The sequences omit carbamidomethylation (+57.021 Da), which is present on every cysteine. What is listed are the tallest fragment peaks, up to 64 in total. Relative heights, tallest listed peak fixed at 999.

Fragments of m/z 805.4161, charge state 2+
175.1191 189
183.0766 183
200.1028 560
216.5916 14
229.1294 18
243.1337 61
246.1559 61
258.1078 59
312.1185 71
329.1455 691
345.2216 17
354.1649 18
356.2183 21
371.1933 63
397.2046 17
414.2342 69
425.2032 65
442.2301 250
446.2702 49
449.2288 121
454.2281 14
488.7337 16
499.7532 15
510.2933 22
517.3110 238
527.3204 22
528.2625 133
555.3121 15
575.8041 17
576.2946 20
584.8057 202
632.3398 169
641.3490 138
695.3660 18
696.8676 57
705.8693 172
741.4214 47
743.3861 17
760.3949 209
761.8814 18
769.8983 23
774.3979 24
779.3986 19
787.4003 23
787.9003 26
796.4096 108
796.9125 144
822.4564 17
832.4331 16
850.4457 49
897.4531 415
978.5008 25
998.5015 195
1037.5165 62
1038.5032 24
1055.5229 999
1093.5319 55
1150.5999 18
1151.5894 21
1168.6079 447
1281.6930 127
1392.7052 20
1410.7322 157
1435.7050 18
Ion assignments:
mz,ion
175.1191,y1 +R
246.1559,y2 +A
345.2216,y3 +V
446.2702,y4 +T
517.3110,y5 +A
632.3398,y6 +D
760.3949,y7 +Q
897.4531,y8 +H
449.2288,y8++
998.5015,y9 +T
499.7532,y9++
1055.5229,y10 +G
528.2625,y10++
1168.6079,y11 +L
584.8057,y11++
1281.6930,y12 +L
641.3490,y12++
1410.7322,y13 +E
705.8693,y13++
769.8983,y14++ +Q
200.1028,b2 +AQ
329.1455,b3 +E
442.2301,b4 +L
555.3121,b5 +L
850.4457,b8 +GTH
978.5008,b9 +Q
1093.5319,b10 +D
1435.7050,b14
229.1294,y2-NH3
1037.5165,y10-H2O
1038.5032,y10-NH3
1150.5999,y11-H2O
1151.5894,y11-NH3
575.8041,y11-H2O++
576.2946,y11-NH3++
696.8676,y13-H2O++
183.0766,b2-NH3
312.1185,b3-NH3
425.2032,b4-NH3
695.3660,b7-H2O
832.4331,b8-H2O
414.2342,a4
527.3204,a5
796.4096,p-H2O++
796.9125,p-NH3++
243.1337,int. EL
258.1078,int. QE
356.2183,int. ELL
371.1933,int. QEL
Best match: AQELLGTHQDATVAR
Conf.: 99%
Molecular formula: C67H112N22O24
Theoretical neutral mass: 1608.8220 Da
Explained intensity: 96%
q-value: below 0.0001
Protein match: CHAD domain-containing protein (FRAAL0601, Q0RT28)
Position in protein: 452-466
Species: Frankia alni

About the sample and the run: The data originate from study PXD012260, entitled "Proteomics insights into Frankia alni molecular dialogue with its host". The biological material was derived from Frankia alni ACN14a. Conditions of this sample: strain: ACN14a. Protease for the digest: trypsin. Mass spectrometer used: Q Exactive.